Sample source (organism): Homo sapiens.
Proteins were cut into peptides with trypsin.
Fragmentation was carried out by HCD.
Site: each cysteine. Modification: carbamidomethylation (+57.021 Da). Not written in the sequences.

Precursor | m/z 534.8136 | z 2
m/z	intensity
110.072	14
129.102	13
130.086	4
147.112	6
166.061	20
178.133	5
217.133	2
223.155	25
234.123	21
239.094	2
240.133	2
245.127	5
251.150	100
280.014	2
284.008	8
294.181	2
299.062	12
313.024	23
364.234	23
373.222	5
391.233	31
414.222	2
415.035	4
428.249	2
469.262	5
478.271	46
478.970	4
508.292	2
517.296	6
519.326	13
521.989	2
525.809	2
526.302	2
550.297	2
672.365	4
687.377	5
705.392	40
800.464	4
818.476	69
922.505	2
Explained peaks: [(147.112, "y1"), (294.181, "y2"), (391.233, "y3"), (519.326, "y4"), (705.392, "y6"), (818.476, "y7"), (478.271, "y8++"), (251.150, "b2"), (364.234, "b3"), (550.297, "b5"), (922.505, "b8"), (129.102, "y1-H2O"), (130.086, "y1-NH3"), (373.222, "y3-H2O"), (687.377, "y6-H2O"), (800.464, "y7-H2O"), (469.262, "y8-H2O++"), (223.155, "a2"), (525.809, "prec-H2O++"), (526.302, "prec-NH3++"), (217.133, "internal-PF-CO"), (245.127, "internal-PF"), (428.249, "internal-IGEK"), (110.072, "imm(H)")]
Shortlist:
- LHIGEKPFK (0.80)
- IHIGEKPFK (0.15)